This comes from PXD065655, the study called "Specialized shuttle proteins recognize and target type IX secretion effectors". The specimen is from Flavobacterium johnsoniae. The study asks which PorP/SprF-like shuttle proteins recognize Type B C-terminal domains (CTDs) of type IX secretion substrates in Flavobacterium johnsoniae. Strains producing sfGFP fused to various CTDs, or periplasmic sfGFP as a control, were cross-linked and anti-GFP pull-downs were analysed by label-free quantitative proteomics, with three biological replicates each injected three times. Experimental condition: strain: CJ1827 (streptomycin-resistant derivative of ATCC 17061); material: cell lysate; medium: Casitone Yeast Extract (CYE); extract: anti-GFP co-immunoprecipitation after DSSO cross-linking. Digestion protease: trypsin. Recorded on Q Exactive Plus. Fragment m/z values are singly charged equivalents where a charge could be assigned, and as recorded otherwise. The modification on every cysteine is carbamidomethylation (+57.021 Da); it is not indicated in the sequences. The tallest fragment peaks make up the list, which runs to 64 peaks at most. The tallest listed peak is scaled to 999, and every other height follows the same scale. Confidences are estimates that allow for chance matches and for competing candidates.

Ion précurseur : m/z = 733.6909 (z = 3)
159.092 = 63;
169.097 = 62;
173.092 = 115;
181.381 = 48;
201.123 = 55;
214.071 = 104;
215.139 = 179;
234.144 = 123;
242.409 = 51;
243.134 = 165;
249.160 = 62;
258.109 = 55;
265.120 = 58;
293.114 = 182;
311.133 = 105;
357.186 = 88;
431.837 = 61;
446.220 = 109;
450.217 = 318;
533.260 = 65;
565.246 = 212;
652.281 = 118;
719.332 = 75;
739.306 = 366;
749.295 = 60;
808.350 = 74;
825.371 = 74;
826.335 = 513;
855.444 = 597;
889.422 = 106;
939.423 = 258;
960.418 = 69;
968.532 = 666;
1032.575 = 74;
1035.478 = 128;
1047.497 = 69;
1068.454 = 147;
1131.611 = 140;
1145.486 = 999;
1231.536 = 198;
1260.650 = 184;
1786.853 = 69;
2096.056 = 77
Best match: KQWAQAAAIYELSSSN(deam)SESK
Confidence in the match: 99%
Modified residues: deamidation on N16
Precursor error: +0.8 ppm
Bonds covered: 11 of 19
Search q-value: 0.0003
From protein: Tetratricopeptide repeat-containing protein (SAMN05444388_1117, A0A1M5T6F1)
Protein positions: 397-416
Taxon: Flavobacterium johnsoniae
Observed mass: 2198.051 Da
Order not shown by the fragments: K1-A6, S17-E18, S19-K20
What each peak is: [(234.144, "y2"), (450.217, "y4"), (565.246, "y5"), (652.281, "y6"), (739.306, "y7"), (826.335, "y8"), (939.423, "y9"), (1068.454, "y10"), (1231.536, "y11"), (357.186, "b6++"), (855.444, "b8"), (968.532, "b9"), (1131.611, "b10"), (1260.650, "b11"), (173.092, "y3-H2O++"), (201.123, "LS internal"), (215.139, "EL-CO internal"), (243.134, "EL internal"), (265.120, "YE-CO internal"), (293.114, "YE internal"), (159.092, "Imm-W")]